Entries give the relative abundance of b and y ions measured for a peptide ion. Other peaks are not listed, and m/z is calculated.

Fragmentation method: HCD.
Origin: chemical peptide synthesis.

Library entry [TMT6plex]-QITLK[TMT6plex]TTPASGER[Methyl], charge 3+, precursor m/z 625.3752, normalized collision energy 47
189.135 98 <y1>
318.177 2 <y2>
358.229 100 <b1>
375.199 6 <y3>
462.231 7 <y4>
471.313 27 <b2>
521.855 17 <b5²⁺>
533.268 5 <y5>
572.361 39 <b3>
595.341 5 <y9²⁺>
622.903 8 <b7²⁺>
630.321 34 <y6>
651.883 3 <y10²⁺>
685.445 15 <b4>
706.948 2 <b9²⁺>
731.368 8 <y7>
758.948 4 <y12²⁺>
832.416 13 <y8>
1189.674 2 <y9>

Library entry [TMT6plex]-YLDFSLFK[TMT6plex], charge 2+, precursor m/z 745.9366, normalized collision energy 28
376.276 29 <y1>
393.234 36 <b1>
506.318 22 <b2>
523.344 25 <y2>
621.345 100 <b3>
636.428 11 <y3>
723.460 18 <y4>
768.413 13 <b4>
855.445 15 <b5>
870.529 71 <y5>
968.529 12 <b6>
985.556 24 <y6>
1098.640 20 <y7>
1115.597 10 <b7>

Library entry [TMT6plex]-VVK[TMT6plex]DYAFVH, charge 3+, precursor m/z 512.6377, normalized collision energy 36
156.077 100 <y1>
255.145 10 <y2>
329.239 4 <b1>
393.286 2 <b3²⁺>
402.214 1 <y3>
428.307 2 <b2>
450.800 37 <b4²⁺>
532.331 25 <b5²⁺>
567.850 74 <b6²⁺>
641.384 57 <b7²⁺>
690.918 10 <b8²⁺>
1134.692 1 <b6>

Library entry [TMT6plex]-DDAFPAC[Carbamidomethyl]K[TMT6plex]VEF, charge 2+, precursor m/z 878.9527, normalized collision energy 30
345.197 32 <b1>
460.224 100 <b2>
531.261 58 <b3>
540.292 3 <y7²⁺>
613.826 2 <y8²⁺>
649.344 2 <y9²⁺>
678.330 96 <b4>
682.358 51 <b8²⁺>
731.892 64 <b9²⁺>
751.455 11 <y4>
775.382 5 <b5>
796.413 96 <b10²⁺>
911.486 13 <y5>
982.523 8 <y6>
1006.450 5 <b7>
1079.576 91 <y7>
1226.644 17 <y8>
1297.681 29 <y9>
1412.708 9 <y10>

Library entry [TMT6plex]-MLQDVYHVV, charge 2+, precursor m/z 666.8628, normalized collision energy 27
217.155 2 <y2>
354.214 10 <y3>
517.277 3 <y4>
558.789 100 <b7²⁺>
608.323 61 <b8²⁺>
616.345 3 <y5>
717.380 10 <b4>
816.449 11 <b5>
979.512 31 <b6>
1116.571 2 <b7>

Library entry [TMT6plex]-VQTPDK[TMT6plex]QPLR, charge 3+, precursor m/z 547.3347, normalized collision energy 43
175.119 100 <y1>
257.161 1 <y4²⁺>
288.203 4 <y2>
329.239 84 <b1>
385.256 37 <y3>
435.790 28 <y5²⁺>
457.297 85 <b2>
513.314 11 <y4>
541.830 7 <y7²⁺>
558.345 35 <b3>
564.345 17 <b6²⁺>
592.353 2 <y8²⁺>
628.374 6 <b7²⁺>
656.383 3 <y9²⁺>
733.443 2 <b9²⁺>
770.425 35 <b5>
870.572 14 <y5>
985.599 4 <y6>
1082.652 11 <y7>
1183.700 2 <y8>
1311.758 4 <y9>

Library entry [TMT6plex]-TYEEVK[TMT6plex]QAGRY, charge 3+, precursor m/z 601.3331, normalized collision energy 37
182.081 50 <y1>
331.218 39 <b1>
395.204 14 <y3>
466.241 41 <y4>
476.282 17 <y6²⁺>
494.281 32 <b2>
525.817 40 <y7²⁺>
590.338 42 <y8²⁺>
594.299 22 <y5>
604.850 91 <b6²⁺>
623.324 54 <b3>
654.859 55 <y9²⁺>
668.879 67 <b7²⁺>
704.398 44 <b8²⁺>
732.909 73 <b9²⁺>
736.391 62 <y10²⁺>
752.366 100 <b4>
851.435 26 <b5>
951.557 14 <y6>
1050.626 15 <y7>
1179.668 18 <y8>

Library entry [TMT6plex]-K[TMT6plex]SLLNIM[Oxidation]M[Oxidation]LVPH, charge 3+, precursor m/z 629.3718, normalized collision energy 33
156.077 34 <y1>
253.130 100 <y2>
337.734 1 <b2²⁺>
352.198 2 <y3>
394.276 3 <b3²⁺>
450.818 4 <b4²⁺>
507.839 18 <b5²⁺>
564.381 22 <b6²⁺>
637.899 30 <b7²⁺>
711.417 28 <b8²⁺>
767.959 14 <b9²⁺>
817.493 6 <b10²⁺>
900.628 1 <b4>
1014.671 2 <b5>
1127.755 2 <b6>

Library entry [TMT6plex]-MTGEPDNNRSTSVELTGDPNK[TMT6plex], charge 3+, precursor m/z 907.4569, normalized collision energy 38
294.189 2 <y3²⁺>
361.211 12 <b1>
376.276 18 <y1>
462.258 6 <b2>
490.319 5 <y2>
519.280 4 <b3>
587.371 100 <y3>
622.798 3 <b9²⁺>
648.322 26 <b4>
702.398 2 <y4>
759.420 5 <y5>
809.888 3 <b13²⁺>
860.402 16 <b6>
874.410 9 <b14²⁺>
930.984 11 <y15²⁺>
973.552 3 <y7>
1009.986 1 <b17²⁺>
1037.024 5 <y17²⁺>
1067.500 26 <b18²⁺>
1088.488 1 <b8>
1102.594 3 <y8>
1173.047 1 <b20²⁺>
1180.580 2 <y20²⁺>